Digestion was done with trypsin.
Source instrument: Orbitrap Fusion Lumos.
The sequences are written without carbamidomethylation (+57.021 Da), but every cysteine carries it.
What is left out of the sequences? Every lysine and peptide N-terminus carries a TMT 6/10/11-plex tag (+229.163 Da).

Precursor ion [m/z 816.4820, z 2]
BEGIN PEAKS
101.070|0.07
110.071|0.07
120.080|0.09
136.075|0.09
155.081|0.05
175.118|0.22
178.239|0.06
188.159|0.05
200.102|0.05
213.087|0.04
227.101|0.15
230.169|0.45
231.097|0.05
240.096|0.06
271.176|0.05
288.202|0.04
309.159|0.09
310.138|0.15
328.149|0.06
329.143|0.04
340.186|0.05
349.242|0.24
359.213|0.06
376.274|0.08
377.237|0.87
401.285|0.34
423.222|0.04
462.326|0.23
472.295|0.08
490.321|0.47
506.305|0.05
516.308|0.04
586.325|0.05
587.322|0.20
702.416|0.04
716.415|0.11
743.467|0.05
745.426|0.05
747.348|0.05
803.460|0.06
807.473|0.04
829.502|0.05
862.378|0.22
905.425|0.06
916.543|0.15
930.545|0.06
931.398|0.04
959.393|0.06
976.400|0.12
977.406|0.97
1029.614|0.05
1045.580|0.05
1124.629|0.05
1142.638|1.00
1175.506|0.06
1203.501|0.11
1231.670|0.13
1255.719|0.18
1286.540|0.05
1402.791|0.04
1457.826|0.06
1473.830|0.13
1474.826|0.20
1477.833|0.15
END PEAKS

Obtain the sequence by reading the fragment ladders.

The precursor appears at m/z 816.4820 with charge 2+; its neutral mass is 1630.949 Da.

y series, reading in from the C-terminus, initial value water plus a proton (19.018):
y1 175.118: +156.100 = R
y2 288.202: +113.084 = L/I
y3 401.285: +113.083 = L/I
y4 516.308: +115.023 = D
y6 702.416: +186.108 = a gap consistent with S + V
y7 803.460: +101.044 = T
y8 916.543: +113.083 = L/I
y9 1045.580: +129.037 = E
y10 1142.638: +97.058 = P
y11 1255.719: +113.081 = L/I
Subtracting the last y ion from MH+: 376.24 = F with the terminal +229.16

b series | from N-terminus | start H+ (1.007):
b1 377.237: +376.230 = F with the terminal +229.16
b2 490.321: +113.084 = L/I
b4 716.415: +226.094 = a gap consistent with E + P
b5 829.502: +113.087 = L/I
b6 930.545: +101.043 = T
b7 1029.614: +99.069 = V
b9 1231.670: +202.056 = a gap consistent with D + S
How far from the last b ion to MH+ minus water? 382.28 = residues left unassigned

The complement of y 516.308 lies 87.04 from b 1029.614: S

The spectrum matches FIPEITVSDILR, whose calculated mass is 1630.950 Da. The steps do not tell L from I, so the letters chosen there are not shown by the ladders.

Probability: 0.99
Matched peaks: imm. F (120.080) | y1 (175.118) | int PE (227.101) | cleaved tag (230.169) | y2-NH3 (271.176) | y2 (288.202) | int IPE (340.186) | a1 (349.242) | b1 (377.237) | y3 (401.285) | a2 (462.326) | b2 (490.321) | y4 (516.308) | y6 (702.416) | b4 (716.415) | y7 (803.460) | precursor-H2O++ (807.473) | b5 (829.502) | y8 (916.543) | b6 (930.545) | b7 (1029.614) | y9 (1045.580) | y10-H2O (1124.629) | y10 (1142.638) | b9 (1231.670) | y11 (1255.719)